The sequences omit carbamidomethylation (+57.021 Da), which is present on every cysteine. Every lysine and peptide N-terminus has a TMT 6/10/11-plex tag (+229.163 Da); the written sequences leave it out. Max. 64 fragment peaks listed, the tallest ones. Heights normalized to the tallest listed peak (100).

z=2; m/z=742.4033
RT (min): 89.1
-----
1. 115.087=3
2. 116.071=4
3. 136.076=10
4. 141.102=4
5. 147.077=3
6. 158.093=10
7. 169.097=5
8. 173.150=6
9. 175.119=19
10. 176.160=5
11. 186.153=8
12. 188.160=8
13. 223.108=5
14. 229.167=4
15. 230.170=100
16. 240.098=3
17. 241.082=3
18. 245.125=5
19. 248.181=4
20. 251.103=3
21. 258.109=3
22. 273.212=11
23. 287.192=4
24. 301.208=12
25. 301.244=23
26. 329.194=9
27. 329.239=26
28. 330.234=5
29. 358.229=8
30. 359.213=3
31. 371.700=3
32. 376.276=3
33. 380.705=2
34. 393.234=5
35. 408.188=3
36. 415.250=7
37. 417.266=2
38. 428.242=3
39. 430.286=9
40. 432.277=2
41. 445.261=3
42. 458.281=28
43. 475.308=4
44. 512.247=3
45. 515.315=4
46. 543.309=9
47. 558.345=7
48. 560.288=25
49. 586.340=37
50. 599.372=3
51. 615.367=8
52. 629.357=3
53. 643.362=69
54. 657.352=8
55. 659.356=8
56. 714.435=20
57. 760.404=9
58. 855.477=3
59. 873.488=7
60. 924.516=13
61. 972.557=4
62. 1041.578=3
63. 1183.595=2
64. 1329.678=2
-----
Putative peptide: AGSDVTLVSYSR
How sure: near certain
Formula: C61[13C]4H107N16[15N]O22 | Precursor mass error: +2.7 ppm
Peak labels:
Imm-Y 136.076
y1-NH3 158.093
y1 175.119
intact tag 230.170
y2-NH3 245.125
a1 273.212
b1 301.208
a2 330.234
b2 358.229
y3-NH3 408.188
a3 417.266
b3 445.261
y4 512.247
b4 560.288
b5 659.356
b6 760.404
b7-H2O 855.477
b7 873.488
y8 924.516
b8 972.557
b9-H2O 1041.578
y11 1183.595

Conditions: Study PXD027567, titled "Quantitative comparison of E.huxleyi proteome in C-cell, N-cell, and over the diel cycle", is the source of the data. Biological source: Emiliania huxleyi. Cells sonicated in SDS buffer, FASP/on-filter tryptic digest, TMT labelling, C18 desalting; nanoLC (EASY-nLC 1000, C18, 4 h gradient) on Q Exactive HF. Protease for the digest: trypsin. Mass spectrometer: Q Exactive HF. Fragmentation method: HCD.